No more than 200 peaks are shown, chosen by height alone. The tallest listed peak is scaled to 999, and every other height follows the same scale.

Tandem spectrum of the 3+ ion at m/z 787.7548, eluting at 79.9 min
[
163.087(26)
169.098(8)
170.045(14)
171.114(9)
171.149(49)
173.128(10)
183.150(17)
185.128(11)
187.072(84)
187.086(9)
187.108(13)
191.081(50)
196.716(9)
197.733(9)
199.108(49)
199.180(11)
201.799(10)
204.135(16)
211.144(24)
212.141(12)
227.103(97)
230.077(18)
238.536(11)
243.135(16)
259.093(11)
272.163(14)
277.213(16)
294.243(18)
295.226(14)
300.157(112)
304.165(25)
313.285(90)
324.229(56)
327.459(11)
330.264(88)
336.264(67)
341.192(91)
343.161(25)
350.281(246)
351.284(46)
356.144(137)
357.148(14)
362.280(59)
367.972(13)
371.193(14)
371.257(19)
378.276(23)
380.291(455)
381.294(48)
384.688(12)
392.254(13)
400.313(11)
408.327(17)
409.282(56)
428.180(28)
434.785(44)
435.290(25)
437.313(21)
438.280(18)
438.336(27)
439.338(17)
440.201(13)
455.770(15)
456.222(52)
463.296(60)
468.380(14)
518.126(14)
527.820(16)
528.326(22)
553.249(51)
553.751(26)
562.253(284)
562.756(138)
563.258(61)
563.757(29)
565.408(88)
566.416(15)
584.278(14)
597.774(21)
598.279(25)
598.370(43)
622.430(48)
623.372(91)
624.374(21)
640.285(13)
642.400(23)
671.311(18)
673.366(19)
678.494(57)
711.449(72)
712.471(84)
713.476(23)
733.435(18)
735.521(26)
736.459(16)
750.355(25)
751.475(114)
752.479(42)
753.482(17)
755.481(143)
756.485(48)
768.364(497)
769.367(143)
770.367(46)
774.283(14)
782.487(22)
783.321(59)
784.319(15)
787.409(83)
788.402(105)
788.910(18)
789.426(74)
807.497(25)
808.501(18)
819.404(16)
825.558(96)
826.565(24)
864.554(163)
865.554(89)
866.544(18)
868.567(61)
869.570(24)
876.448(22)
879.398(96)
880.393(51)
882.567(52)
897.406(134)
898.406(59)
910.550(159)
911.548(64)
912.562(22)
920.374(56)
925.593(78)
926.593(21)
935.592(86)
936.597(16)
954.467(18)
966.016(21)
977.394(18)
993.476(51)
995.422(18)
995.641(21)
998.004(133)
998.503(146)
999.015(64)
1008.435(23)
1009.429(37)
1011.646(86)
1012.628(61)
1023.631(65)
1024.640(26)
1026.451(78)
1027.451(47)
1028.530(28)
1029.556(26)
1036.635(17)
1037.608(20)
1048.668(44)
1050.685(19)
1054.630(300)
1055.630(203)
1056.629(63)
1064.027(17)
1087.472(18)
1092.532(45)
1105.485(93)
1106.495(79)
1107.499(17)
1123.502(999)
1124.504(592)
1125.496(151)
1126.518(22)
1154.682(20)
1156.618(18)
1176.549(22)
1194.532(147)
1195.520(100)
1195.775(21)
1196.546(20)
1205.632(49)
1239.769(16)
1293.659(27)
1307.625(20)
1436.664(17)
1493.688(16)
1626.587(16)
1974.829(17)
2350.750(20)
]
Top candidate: [+43.0058]-FLKPLLIGELAPEEPSQDHGK
Confidence in the match: high, 99%
Other possibilities: none found
Modified residues: carbamylation on the N-terminus; Chemical formula: C107H169N27O33; Error: +2.1 ppm; Share of listed intensity explained: 54%; Bond coverage: 17 of 20; Source protein: Acyl-CoA 6-desaturase (FADS2, O95864); Location: 85-105; Precursor neutral mass: 2360.243 Da; Order not fixed by the main ion series: K3-L5, G20-K21
Fragment ions: y10+ (1123.502), y10+ M+1 (1124.504), y7+ (768.364), b9+ (1054.630), y10++ (562.253), b9+ M+1 (1055.630), y11+ (1194.532), b6+ (755.481), y7+ M+1 (769.367), y10++ M+1 (562.756), int(PEE) (356.144), y8+ (897.406), int(IGE) (300.157), int(PE) (227.103), y8-H2O+ (879.398), y10-H2O+ (1105.485), y3+ (341.192), int(PLLIGE) (623.372), int(GE) (187.072), y10-H2O+ M+1 (1106.495), y9+ (1026.451), b8+ (925.593), b9+ M+2 (1056.629), b7+ (868.567), y10++ M+2 (563.258), b8++ (463.296), y8+ M+1 (898.406), int(PLL) (324.229), y4+ (456.222), y10-H2O++ (553.249), b1+ (191.081), int(PE-CO) (199.108), b6+ M+1 (756.485), y9+ M+1 (1027.451), y7+ M+2 (770.367), b7++ (434.785), y9-NH3+ (1009.429), y10++ M+3 (563.757), int(PSQD) (428.180), a1+ (163.087), y19++ (1029.556), y10-H2O++ M+1 (553.751), b7++ M+1 (435.290), y7-H2O+ (750.355), y11++ M+1 (598.279), b2+ (304.165), int(PL) (211.144), b7+ M+1 (869.570), b5+ (642.400), y9-H2O+ (1008.435), int(PLLI) (437.313), y11++ (597.774), b8+ M+1 (926.593), int(PLLIGE) M+1 (624.374), y12+ (1307.625), b9-NH3+ (1037.608), y6+ (671.311), int(PL-CO) (183.150), y13+ (1436.664), y10-H2O+ M+2 (1107.499), int(EL) (243.135), y14+ (1493.688), b9++ (527.820), y2+ (204.135), y5+ (584.278), int(PEE) M+1 (357.148), int(GELA) (371.193), y2-NH3+ (187.108), y8-H2O++ (440.201), y7++ (384.688), int(LA) (185.128), int(EE) (259.093), int(IG) (171.114), int(AP) (169.098)

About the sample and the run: Source species: Homo sapiens. The protease here was trypsin. The experiment used HCD for fragmentation.